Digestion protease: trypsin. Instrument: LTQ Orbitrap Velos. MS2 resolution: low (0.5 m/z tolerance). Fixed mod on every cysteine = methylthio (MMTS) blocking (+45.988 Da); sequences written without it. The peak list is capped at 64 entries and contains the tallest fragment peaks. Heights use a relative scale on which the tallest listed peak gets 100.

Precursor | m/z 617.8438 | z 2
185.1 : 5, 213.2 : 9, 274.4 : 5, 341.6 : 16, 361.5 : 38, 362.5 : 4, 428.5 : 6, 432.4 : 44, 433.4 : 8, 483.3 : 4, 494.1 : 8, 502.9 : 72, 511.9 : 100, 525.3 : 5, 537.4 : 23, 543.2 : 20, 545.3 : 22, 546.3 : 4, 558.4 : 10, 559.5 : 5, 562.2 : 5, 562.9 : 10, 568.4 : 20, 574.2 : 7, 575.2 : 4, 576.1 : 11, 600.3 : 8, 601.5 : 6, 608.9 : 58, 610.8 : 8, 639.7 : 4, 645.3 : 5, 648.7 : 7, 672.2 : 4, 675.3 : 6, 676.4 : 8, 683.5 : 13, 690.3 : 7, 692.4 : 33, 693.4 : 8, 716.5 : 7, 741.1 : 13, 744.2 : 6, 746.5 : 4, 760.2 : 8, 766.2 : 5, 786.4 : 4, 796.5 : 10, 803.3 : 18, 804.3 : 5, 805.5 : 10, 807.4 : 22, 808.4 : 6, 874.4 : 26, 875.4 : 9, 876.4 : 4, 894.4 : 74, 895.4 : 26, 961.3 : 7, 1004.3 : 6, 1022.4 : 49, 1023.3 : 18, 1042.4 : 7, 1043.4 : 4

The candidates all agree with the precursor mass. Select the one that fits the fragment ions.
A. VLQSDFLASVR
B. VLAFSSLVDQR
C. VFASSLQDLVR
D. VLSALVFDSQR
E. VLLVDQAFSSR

VLQSDFLASVR, choice A.

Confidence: confident
Peaks accounted for: 185.1 = a2+ | 213.2 = b2+ | 432.4 = y4+ | 433.4 = y4+ isotope | 502.9 = y9-H2O++ | 511.9 = y9++ | 525.3 = b5-H2O+ | 543.2 = b5+ | 545.3 = y5+ | 546.3 = y5+ isotope | 568.4 = y10++ | 608.9 = parent-H2O++ | 672.2 = b6-H2O+ | 675.3 = y6-NH3+ | 690.3 = b6+ | 692.4 = y6+ | 693.4 = y6+ isotope | 786.4 = b7-NH3+ | 803.3 = b7+ | 804.3 = b7+ isotope | 807.4 = y7+ | 808.4 = y7+ isotope | 874.4 = b8+ | 875.4 = b8+ isotope | 894.4 = y8+ | 895.4 = y8+ isotope | 961.3 = b9+ | 1022.4 = y9+ | 1023.3 = y9+ isotope